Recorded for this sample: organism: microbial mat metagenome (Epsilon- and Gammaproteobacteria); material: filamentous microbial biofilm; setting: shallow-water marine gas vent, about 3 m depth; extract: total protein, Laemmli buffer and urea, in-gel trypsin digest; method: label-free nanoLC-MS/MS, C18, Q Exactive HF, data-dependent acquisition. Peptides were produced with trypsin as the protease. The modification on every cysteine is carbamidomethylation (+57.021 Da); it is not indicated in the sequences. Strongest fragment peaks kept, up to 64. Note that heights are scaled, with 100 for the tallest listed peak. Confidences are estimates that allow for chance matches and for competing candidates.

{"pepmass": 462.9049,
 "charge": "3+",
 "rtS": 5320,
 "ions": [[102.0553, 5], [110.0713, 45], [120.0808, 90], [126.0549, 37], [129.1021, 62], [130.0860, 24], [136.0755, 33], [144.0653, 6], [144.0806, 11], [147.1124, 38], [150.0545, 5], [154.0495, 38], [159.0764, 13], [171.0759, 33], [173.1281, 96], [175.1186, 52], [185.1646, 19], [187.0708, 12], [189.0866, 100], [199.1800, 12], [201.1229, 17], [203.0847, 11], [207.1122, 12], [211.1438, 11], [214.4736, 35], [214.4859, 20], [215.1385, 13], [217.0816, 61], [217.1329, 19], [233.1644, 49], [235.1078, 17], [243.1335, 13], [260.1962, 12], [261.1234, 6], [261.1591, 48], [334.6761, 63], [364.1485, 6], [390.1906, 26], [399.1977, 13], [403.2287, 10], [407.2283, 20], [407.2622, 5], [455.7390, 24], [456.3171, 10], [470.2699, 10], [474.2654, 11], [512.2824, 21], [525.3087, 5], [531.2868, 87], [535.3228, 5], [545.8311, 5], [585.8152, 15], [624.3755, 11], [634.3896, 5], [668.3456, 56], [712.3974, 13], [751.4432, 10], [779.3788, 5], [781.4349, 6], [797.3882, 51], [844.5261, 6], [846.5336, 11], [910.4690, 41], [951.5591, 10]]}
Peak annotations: y1+ +R = 175.1186, y3+ +ID = 403.2287, y4+ +A = 474.2654, y5+ +G = 531.2868, y6+ +H = 668.3456, y6++ = 334.6761, y7+ +E = 797.3882, y7++ = 399.1977, y8+ +L = 910.4690, y8++ = 455.7390, y9++ +L = 512.2824, y10++ +F = 585.8152, b2+ +SE = 217.0816, b3+ +F = 364.1485, y7-H2O+ = 779.3788, y7-H2O++ = 390.1906, a2+ = 189.0866, int(LE-CO) = 215.1385, int(FL-CO) = 233.1644, int(LE) = 243.1335, int(FL) = 261.1591, immonium E = 102.0553, immonium H = 110.0713, immonium F = 120.0808
Candidate sequences:
1. SEFLLEHGAIDR (almost certain, 99%)
Formula: C61H95N17O20
Precursor mass error: -0.8 ppm
Intensity explained: 55%
Bonds covered: 9 of 11
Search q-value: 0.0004
Precursor neutral mass: 1385.693 Da
Apparently also in the isolation window: M(ox)M(ox)PFPIVKPYK (3+), giving y1+ = 147.1124, y3+ = 407.2283, y4+ = 535.3228, y5+ = 634.3896, y7+ = 844.5261